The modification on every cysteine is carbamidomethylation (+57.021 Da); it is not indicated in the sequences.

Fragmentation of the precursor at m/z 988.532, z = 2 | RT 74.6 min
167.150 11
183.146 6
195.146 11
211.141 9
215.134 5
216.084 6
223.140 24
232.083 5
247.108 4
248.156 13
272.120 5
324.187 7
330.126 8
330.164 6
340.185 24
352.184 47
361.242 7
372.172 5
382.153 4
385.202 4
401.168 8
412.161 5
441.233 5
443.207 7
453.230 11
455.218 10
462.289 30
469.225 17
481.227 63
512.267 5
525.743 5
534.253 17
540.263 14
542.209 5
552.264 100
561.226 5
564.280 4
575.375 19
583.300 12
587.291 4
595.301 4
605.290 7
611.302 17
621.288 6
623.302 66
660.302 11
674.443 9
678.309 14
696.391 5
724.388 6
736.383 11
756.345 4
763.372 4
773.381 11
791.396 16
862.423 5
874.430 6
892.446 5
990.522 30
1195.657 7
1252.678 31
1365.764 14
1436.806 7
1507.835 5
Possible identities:
- PLEEAALGSGFTEVITITK - almost certain, 99%
Elemental formula: C89H146N20O30 | Monoisotopic mass: 1975.0514 Da | Bonds covered: 12 of 18 | Organism: Pseudomonas phage
Fragment ions: 183.15 -> a2, 211.14 -> b2, 248.16 -> y2, 330.13 -> EEA internal, 330.16 -> TEV internal, 340.19 -> b3, 361.24 -> y3, 401.17 -> EEAA internal, 441.23 -> a4, 462.29 -> y4, 469.23 -> b4, 512.27 -> a5, 540.26 -> b5, 575.38 -> y5, 611.30 -> b6, 674.44 -> y6, 696.39 -> a7, 724.39 -> b7, 1195.66 -> y11, 1252.68 -> y12, 1365.76 -> y13, 1436.81 -> y14, 1507.84 -> y15

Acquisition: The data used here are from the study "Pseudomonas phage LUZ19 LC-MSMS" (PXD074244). Taxon: Pseudomonas phage LUZ19. Digestion was done with trypsin. Source instrument: impact II.